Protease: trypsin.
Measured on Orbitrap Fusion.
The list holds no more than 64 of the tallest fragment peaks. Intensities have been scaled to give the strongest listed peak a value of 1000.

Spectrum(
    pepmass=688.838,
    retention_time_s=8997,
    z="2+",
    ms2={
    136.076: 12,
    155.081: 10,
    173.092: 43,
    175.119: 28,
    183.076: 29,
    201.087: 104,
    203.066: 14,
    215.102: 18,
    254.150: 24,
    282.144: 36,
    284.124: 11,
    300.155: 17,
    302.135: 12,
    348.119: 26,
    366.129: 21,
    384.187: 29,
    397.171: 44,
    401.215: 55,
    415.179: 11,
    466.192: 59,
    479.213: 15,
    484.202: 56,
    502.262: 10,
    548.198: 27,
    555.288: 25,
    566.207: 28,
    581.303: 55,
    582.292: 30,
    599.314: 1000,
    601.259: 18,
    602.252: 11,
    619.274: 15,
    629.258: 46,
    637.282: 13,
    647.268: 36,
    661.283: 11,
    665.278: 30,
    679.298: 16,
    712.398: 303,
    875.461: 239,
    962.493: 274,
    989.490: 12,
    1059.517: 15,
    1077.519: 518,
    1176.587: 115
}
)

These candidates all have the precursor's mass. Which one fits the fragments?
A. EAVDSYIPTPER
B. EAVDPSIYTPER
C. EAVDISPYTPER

A, sequence EAVDSYIPTPER. b and y ions matched in the spectrum: 13 for A, 9 for B and 9 for C.

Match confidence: near certain
Fragment matches:
- y1, 175.12
- y3, 401.22
- y4, 502.26
- y5, 599.31
- y6, 712.40
- y7, 875.46
- y8, 962.49
- y9, 1077.52
- y10, 1176.59
- b2, 201.09
- b3, 300.16
- b4, 415.18
- b6, 665.28
- y3-NH3, 384.19
- y5-H2O, 581.30
- y5-NH3, 582.29
- y9-H2O, 1059.52
- b2-H2O, 183.08
- b3-H2O, 282.14
- b4-H2O, 397.17
- b5-H2O, 484.20
- b6-H2O, 647.27
- a2, 173.09
- a6, 637.28
- int DS, 203.07
- int VD, 215.10
- int VDS-H2O, 284.12
- int VDS, 302.14
- int DSY-H2O, 348.12
- int DSY, 366.13
- int DSYI, 479.21
- immonium Y, 136.08